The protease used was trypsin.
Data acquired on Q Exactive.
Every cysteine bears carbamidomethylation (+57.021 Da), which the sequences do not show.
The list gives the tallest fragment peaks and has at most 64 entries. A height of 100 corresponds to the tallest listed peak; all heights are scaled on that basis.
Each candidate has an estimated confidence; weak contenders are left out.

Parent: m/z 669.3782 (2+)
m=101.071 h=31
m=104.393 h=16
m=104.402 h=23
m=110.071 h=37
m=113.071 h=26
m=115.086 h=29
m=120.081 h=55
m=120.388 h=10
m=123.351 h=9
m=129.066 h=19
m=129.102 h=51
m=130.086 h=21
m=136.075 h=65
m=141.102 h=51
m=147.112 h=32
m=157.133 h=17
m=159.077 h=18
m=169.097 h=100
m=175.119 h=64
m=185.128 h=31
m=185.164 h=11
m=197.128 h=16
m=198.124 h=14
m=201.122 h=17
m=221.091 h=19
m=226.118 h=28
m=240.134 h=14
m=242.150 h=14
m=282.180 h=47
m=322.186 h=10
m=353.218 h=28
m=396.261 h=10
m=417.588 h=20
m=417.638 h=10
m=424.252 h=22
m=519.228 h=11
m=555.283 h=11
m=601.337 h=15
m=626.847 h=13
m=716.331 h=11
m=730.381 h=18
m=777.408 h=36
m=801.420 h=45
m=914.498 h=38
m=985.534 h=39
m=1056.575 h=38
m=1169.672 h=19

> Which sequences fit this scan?
PALAALAEQGGIAR, probability 99%

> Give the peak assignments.
y1 (175.119), y6 (601.337), y7 (730.381), y8 (801.420), y9 (914.498), y10 (985.534), y11 (1056.575), y12 (1169.672), b2 (169.097), b3 (282.180), b4 (353.218), b5 (424.252), a2 (141.102), a5 (396.261), int(AL-28) (157.133), int(AL) (185.128), int(GIA) (242.150), Imm-Q (101.071)

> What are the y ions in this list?
y1, y6, y7, y8, y9, y10, y11 and y12.